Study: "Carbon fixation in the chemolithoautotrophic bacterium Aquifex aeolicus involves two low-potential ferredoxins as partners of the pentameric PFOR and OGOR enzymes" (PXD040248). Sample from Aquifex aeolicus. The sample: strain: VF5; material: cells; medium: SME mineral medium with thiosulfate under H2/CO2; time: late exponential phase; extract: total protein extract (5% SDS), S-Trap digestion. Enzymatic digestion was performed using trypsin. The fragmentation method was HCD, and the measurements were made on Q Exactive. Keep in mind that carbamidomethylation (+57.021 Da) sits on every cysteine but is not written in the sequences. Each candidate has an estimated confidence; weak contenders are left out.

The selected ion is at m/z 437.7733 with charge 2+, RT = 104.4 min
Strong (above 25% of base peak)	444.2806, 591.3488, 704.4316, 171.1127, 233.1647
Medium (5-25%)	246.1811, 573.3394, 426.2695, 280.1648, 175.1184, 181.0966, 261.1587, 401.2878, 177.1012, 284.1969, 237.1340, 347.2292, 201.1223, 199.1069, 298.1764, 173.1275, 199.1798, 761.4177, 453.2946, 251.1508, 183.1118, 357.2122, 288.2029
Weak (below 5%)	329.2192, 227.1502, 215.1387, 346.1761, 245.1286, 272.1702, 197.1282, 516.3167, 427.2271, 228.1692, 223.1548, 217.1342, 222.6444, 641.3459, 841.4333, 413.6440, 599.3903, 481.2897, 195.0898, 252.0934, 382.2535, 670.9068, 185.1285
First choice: GLLFPTVK
Estimated confidence: near certain
Chemical formula: C43H71N9O10
Calculated mass: 873.5324 Da
Mass error: -0.4 ppm
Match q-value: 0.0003
Protein match: Outer membrane efflux protein (aq_699, O66918)
Location: 53-60
Stretches of unproven order: G1-L2, V7-K8
Peak assignments:
ion	m/z
y2+	246.1811
y3+	347.2292
y4+	444.2806
y4++	222.6444
y5+	591.3488
y6+	704.4316
b2+	171.1127
b3+	284.1969
y2-H2O+	228.1692
y3-H2O+	329.2192
y4-H2O+	426.2695
y5-H2O+	573.3394
int TV-CO	173.1275
int PT-H2O	181.0966
int TV-H2O	183.1118
int PT	199.1069
int TV	201.1223
int FP-CO	217.1342
int LF-CO	233.1647
int FP	245.1286
int LF	261.1587
int PTV-H2O	280.1648
int PTV	298.1764
int FPT	346.1761